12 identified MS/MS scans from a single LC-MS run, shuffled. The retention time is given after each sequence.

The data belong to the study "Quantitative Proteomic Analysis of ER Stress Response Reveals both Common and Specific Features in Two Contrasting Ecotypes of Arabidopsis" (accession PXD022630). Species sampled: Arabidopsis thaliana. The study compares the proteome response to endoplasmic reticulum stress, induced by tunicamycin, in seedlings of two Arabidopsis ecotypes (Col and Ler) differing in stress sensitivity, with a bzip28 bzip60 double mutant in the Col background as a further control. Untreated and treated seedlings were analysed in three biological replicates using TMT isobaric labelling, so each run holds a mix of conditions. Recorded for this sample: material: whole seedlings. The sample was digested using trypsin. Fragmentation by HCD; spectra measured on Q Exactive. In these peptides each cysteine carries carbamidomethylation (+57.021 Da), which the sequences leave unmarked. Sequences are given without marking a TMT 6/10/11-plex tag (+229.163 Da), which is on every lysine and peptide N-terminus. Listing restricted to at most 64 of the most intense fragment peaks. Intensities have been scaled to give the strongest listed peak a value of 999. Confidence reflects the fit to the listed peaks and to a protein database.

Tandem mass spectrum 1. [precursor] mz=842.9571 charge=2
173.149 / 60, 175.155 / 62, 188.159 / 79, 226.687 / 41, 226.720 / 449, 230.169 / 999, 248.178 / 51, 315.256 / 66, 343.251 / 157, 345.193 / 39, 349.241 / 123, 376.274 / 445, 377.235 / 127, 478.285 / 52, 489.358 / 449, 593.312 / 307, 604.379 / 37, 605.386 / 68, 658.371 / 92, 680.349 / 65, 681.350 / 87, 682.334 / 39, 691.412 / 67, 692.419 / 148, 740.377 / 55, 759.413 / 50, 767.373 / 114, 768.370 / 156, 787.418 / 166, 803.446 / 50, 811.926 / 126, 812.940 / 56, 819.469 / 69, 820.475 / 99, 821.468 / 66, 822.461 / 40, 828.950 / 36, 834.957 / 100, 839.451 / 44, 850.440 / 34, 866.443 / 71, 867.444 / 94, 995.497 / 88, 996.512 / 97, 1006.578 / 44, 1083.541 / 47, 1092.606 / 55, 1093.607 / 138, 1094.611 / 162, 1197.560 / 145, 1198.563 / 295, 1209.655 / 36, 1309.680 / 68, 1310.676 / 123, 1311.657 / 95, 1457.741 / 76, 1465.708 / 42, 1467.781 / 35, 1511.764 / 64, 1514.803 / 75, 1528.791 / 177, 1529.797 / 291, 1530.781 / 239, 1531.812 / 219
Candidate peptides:
1) FTDSSVQSDIK (very high)
Interpreted peaks:
230.169: cleaved tag
349.241: a1
376.274: y1
377.235: b1
478.285: b2
489.358: y2
593.312: b3
604.379: y3
680.349: b4
691.412: y4
767.373: b5
819.469: y5
866.443: b6
1092.606: y8
Recorded at 21.1 min

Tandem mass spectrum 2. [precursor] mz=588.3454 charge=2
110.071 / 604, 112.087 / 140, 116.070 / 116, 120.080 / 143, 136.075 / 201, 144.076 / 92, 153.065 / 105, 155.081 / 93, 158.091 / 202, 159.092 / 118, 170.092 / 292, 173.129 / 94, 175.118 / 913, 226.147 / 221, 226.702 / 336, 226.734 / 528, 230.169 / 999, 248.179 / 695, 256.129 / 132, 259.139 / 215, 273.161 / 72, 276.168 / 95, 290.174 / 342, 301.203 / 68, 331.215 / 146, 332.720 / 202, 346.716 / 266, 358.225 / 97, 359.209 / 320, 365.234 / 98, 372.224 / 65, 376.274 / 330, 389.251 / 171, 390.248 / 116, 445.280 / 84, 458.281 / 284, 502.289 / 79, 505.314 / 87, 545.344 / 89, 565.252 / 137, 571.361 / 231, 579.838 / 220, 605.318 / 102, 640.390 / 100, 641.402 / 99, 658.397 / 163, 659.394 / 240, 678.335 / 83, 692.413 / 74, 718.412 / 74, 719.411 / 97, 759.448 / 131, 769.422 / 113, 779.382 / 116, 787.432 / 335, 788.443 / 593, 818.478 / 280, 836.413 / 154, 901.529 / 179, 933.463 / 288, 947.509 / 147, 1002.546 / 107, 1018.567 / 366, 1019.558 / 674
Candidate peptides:
1) EVISEITR (very high)
Interpreted peaks:
112.087: imm R-17
158.091: y1-17
175.118: y1
230.169: cleaved tag
259.139: y2-17
276.168: y2
331.215: a1
359.209: b1
372.224: y3-17
389.251: y3
458.281: b2
571.361: b3
579.838: prec-17(2+)
605.318: y5
640.390: b4-18
658.397: b4
718.412: y6
759.448: a5
769.422: b5-18
787.432: b5
Recorded at 18.7 min

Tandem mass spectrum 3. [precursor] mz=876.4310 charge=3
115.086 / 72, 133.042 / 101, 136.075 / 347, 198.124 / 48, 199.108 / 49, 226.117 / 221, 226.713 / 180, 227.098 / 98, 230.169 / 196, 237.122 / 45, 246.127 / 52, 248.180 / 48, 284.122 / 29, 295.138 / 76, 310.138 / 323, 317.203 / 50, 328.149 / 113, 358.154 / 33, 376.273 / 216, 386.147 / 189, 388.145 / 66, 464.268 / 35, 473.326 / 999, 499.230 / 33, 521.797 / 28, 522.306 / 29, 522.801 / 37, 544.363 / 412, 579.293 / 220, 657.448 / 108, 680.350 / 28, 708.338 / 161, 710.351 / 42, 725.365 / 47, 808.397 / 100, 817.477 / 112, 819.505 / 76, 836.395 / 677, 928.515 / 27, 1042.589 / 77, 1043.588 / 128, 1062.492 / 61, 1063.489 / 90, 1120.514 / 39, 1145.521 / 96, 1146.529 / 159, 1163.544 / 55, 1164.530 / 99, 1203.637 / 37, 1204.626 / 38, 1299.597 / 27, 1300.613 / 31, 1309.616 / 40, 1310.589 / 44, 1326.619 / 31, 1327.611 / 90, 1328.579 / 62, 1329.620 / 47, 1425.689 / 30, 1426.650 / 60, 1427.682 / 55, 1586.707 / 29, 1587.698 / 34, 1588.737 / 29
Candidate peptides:
1) SFDEQPETYVCPQCIAPK (very high)
Interpreted peaks:
133.042: imm C(cam)
136.075: imm Y
198.124: internal QP-28
199.108: internal PE-28
226.117: internal QP
227.098: internal PE
230.169: cleaved tag
310.138: internal PET-18
317.203: b1
328.149: internal PET
376.273: y1
386.147: internal CPQ
464.268: b2
473.326: y2
499.230: internal PQCI
521.797: y7(2+)
522.306: y7(2+)+i
522.801: y7(2+)+2i
544.363: y3
579.293: b3
657.448: y4
680.350: a4
708.338: b4
808.397: a5
817.477: y5
836.395: b5
928.515: y6-17
1042.589: y7
1062.492: b7
1145.521: b8-18
1163.544: b8
Recorded at 30.3 min

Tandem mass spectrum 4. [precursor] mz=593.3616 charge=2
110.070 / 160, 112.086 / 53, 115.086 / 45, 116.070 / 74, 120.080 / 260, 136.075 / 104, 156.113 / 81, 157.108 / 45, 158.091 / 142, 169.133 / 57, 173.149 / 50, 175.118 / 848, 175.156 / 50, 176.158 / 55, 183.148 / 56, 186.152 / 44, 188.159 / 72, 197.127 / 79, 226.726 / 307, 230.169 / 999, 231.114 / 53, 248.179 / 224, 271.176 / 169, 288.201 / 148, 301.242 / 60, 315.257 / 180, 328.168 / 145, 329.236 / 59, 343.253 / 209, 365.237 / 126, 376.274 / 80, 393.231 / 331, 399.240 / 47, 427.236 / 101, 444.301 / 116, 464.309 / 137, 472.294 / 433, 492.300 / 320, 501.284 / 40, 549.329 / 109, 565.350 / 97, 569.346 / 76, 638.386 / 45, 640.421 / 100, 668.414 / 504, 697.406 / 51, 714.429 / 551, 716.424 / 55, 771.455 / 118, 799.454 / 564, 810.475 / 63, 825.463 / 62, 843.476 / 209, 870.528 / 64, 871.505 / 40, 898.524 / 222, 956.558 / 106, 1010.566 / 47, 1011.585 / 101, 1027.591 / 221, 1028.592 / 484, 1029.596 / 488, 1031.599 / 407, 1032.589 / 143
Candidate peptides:
1) IEPVMVLR (very high)
Interpreted peaks:
112.086: imm R-17
157.108: y1-18
158.091: y1-17
169.133: internal PV-28
175.118: y1
197.127: internal PV
230.169: cleaved tag
231.114: internal VM
271.176: y2-17
288.201: y2
315.257: a1
328.168: internal PVM
343.253: b1
427.236: internal PVMV
444.301: a2
472.294: b2
501.284: y4-17
569.346: b3
640.421: a4
668.414: b4
697.406: y6-17
714.429: y6
771.455: a5
799.454: b5
825.463: y7-18
843.476: y7
870.528: a6
898.524: b6
Recorded at 31.7 min

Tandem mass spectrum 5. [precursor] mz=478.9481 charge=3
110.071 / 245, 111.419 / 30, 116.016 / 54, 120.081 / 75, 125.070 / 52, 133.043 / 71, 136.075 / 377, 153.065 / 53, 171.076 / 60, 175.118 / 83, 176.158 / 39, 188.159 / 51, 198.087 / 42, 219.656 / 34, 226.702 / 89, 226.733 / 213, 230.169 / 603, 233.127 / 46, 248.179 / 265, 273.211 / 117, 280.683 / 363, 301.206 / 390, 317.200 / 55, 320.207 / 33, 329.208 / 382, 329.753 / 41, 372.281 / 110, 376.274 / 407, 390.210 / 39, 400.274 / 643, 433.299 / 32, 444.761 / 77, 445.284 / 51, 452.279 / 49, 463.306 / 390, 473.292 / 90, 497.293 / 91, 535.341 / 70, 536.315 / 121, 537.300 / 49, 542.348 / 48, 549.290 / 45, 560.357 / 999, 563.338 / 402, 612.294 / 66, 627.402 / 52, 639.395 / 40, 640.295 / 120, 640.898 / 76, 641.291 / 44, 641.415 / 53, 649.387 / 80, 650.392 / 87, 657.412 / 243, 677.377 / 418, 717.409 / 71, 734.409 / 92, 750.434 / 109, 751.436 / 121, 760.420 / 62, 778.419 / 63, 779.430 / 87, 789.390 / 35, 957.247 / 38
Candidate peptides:
1) AVYNTPPSK (very high)
Interpreted peaks:
136.075: imm Y
230.169: cleaved tag
273.211: a1
280.683: y3(2+)
301.206: b1
320.207: y4-18(2+)
329.208: y4(2+)
372.281: a2
376.274: y1
400.274: b2
463.306: y2
535.341: a3
542.348: y3-18
560.357: y3
563.338: b3
639.395: y4-18
649.387: a4
657.412: y4
677.377: b4
750.434: a5
760.420: b5-18
778.419: b5
Recorded at 12.4 min

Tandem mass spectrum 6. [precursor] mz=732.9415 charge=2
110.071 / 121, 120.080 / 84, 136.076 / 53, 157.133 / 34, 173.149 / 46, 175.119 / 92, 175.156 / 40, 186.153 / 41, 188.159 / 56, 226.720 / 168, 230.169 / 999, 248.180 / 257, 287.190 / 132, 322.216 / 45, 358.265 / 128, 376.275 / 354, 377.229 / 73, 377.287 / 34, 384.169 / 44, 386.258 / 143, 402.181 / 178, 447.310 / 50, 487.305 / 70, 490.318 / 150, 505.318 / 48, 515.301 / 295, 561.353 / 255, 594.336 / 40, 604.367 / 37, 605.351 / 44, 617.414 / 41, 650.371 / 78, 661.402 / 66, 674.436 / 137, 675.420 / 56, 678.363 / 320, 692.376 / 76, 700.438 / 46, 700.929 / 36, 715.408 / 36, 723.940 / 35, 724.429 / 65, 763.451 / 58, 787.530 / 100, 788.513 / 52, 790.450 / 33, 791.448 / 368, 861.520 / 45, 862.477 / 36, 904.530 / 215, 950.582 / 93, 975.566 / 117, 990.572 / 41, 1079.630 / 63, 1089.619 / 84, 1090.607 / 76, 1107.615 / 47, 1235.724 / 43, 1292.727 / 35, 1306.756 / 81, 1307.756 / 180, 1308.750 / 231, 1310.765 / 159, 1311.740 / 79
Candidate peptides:
1) GVEYLIANK (very high)
Interpreted peaks:
136.076: imm Y
230.169: cleaved tag
287.190: b1
358.265: a2
376.275: y1
386.258: b2
487.305: a3
490.318: y2
515.301: b3
561.353: y3
650.371: a4
674.436: y4
678.363: b4
723.940: prec-18(2+)
724.429: prec-17(2+)
763.451: a5
791.448: b5
904.530: b6
950.582: y6
975.566: b7
1079.630: y7
1089.619: b8
Likely co-fragmented peptide: FVESLGVEK (2+, m/z 733.44): y2 505.318, b3 605.351, y4 661.402, b4 692.376, y6 861.520, b6 862.477, y7 990.572, b8 1090.607
Recorded at 29.9 min

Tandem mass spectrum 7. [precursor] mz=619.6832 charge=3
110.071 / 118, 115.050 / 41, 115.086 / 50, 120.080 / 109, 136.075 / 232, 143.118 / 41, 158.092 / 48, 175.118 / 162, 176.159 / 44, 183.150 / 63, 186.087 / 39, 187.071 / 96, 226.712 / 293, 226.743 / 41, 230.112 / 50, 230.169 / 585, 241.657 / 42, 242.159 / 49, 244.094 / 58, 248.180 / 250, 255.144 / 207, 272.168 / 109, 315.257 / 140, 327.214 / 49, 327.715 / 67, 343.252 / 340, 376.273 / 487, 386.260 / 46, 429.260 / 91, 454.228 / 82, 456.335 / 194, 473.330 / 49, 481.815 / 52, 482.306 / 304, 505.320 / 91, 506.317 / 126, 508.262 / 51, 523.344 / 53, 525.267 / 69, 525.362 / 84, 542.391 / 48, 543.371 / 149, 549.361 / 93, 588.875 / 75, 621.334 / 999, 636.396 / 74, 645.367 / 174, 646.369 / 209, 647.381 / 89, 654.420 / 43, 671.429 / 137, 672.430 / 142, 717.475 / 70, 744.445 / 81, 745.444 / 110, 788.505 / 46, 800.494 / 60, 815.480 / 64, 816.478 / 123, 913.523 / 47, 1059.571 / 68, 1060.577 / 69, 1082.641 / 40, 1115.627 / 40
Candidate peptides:
1) ILSQQGGEAVYPLPR (very high)
Interpreted peaks:
136.075: imm Y
158.092: y1-17
175.118: y1
230.169: cleaved tag
241.657: y4(2+)
244.094: internal GGE
255.144: y2-17
272.168: y2
315.257: a1
343.252: b1
456.335: b2
482.306: y4
525.362: b3-18
543.371: b3
645.367: y5
671.429: b4
744.445: y6
815.480: y7
913.523: b7
Recorded at 30.4 min

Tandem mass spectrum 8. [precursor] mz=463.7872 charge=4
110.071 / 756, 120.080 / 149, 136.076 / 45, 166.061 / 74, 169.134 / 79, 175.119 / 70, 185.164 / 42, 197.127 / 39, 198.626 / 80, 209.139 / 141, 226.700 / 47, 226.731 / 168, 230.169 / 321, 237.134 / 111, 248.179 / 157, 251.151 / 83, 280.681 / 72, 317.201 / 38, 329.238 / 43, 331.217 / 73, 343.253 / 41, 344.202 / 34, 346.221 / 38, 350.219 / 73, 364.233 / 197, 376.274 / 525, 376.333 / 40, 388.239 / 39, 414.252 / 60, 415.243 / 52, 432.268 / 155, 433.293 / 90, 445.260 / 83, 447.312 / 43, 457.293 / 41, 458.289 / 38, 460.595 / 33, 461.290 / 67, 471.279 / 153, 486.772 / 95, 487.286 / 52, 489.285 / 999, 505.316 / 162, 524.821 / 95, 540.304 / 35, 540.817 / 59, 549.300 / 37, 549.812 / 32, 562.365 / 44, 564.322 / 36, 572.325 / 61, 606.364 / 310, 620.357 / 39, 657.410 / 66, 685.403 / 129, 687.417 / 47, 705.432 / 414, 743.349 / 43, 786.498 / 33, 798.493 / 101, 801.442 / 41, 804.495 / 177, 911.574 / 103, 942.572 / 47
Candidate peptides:
1) TTGPVLIHVVTEK (very high)
Interpreted peaks:
110.071: imm H
169.134: internal PV-28
197.127: internal PV
209.139: internal HV-28
230.169: cleaved tag
237.134: internal HV
251.151: internal IH
331.217: b1
350.219: internal IHV
364.233: internal LIH
376.274: y1
414.252: b2-18
432.268: b2
461.290: a3
471.279: y6(2+)
489.285: b3
505.316: y2
524.821: b8(2+)
606.364: y3
657.410: a5
685.403: b5
687.417: y4-18
705.432: y4
786.498: y5-18
798.493: b6
804.495: y5
911.574: b7
Recorded at 28.0 min

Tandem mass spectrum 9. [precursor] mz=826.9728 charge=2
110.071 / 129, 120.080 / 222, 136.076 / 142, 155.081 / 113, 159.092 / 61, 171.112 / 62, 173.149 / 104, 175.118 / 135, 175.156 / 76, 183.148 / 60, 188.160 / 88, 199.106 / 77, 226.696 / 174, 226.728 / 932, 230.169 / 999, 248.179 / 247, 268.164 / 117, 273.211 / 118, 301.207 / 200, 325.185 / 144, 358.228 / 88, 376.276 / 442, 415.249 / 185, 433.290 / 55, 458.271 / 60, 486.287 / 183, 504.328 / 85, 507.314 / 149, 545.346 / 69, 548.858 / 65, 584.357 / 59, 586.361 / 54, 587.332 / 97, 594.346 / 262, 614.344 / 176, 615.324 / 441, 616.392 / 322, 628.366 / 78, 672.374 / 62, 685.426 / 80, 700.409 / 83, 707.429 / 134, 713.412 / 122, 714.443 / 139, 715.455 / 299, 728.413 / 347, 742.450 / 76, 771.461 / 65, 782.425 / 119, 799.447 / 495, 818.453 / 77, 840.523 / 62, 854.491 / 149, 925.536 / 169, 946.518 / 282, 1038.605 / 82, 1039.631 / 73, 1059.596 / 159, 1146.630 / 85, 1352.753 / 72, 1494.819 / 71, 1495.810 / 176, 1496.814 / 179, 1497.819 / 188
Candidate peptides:
1) ANAELAFLSMK (very high)
Interpreted peaks:
120.080: imm F
230.169: cleaved tag
273.211: a1
301.207: b1
376.276: y1
415.249: b2
486.287: b3
507.314: y2
587.332: a4
594.346: y3
615.324: b4
700.409: a5
707.429: y4
728.413: b5
771.461: a6
782.425: b6-17
799.447: b6
818.453: prec-17(2+)
854.491: y5
925.536: y6
946.518: b7
1038.605: y7
1059.596: b8
1146.630: b9
1352.753: y10
Recorded at 39.2 min

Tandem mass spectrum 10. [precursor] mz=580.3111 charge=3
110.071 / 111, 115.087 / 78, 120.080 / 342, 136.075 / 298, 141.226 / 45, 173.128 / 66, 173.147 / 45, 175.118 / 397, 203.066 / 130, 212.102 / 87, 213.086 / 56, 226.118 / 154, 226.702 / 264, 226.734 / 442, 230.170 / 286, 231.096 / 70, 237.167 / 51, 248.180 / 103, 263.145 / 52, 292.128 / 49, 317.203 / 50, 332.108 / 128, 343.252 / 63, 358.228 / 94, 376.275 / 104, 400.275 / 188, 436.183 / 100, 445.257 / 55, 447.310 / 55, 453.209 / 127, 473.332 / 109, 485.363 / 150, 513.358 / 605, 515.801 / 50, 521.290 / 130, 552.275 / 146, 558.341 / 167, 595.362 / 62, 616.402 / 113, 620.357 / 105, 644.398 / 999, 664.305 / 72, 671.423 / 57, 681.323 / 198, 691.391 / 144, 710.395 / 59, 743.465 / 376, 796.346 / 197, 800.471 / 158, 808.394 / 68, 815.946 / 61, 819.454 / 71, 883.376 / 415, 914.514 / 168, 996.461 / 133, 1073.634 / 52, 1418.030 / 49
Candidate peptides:
1) LGIMVISDEVYDR (very high)
Interpreted peaks:
136.075: imm Y
175.118: y1
203.066: internal SD
230.170: cleaved tag
332.108: internal SDE
343.252: b1
400.275: b2
436.183: y3-17
453.209: y3
485.363: a3
513.358: b3
552.275: y4
616.402: a4
644.398: b4
681.323: y5
743.465: b5
796.346: y6
883.376: y7
996.461: y8
Recorded at 40.5 min

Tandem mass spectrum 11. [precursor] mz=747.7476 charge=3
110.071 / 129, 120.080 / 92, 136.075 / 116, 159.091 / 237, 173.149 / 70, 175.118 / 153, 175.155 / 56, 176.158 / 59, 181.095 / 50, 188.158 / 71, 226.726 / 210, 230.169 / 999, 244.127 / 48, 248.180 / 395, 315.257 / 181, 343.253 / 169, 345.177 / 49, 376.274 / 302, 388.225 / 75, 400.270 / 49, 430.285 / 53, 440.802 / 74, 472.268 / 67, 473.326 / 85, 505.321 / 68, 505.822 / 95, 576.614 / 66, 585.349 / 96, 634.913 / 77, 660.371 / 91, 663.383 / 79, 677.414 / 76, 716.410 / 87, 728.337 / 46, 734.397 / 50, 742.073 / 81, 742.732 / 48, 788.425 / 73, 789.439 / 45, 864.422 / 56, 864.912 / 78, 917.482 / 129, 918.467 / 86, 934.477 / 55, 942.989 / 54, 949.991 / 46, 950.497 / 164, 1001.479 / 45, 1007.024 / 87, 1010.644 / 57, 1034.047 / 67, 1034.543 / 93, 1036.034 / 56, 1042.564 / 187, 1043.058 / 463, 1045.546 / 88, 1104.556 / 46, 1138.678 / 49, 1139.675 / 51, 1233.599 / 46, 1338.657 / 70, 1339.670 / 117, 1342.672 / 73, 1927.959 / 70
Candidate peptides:
1) ISTEQEWEEFKK (very high)
Interpreted peaks:
120.080: imm F
159.091: imm W
230.169: cleaved tag
315.257: a1
343.253: b1
376.274: y1
430.285: b2
440.802: y3(2+)
505.321: y4(2+)
660.371: b4
742.073: prec-17(3+)
788.425: b5
789.439: b5+i
917.482: b6
949.991: y11(2+)
1138.678: y5
1139.675: y5+i
Recorded at 28.3 min

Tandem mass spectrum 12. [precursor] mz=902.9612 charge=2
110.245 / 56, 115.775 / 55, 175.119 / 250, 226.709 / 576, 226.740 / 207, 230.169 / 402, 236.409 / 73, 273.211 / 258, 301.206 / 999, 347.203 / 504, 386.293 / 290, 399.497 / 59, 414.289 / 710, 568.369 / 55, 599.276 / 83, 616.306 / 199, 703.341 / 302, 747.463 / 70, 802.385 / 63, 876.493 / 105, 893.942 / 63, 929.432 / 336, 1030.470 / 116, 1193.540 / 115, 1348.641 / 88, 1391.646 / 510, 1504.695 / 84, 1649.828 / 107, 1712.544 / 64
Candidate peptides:
1) ALPTYTPESPGDATR (very high)
Interpreted peaks:
175.119: y1
230.169: cleaved tag
273.211: a1
301.206: b1
347.203: y3
386.293: a2
414.289: b2
599.276: y6-17
616.306: y6
703.341: y7
876.493: b6
893.942: prec-18(2+)
929.432: y9
1030.470: y10
1193.540: y11
1391.646: y13
1504.695: y14
Recorded at 19.2 min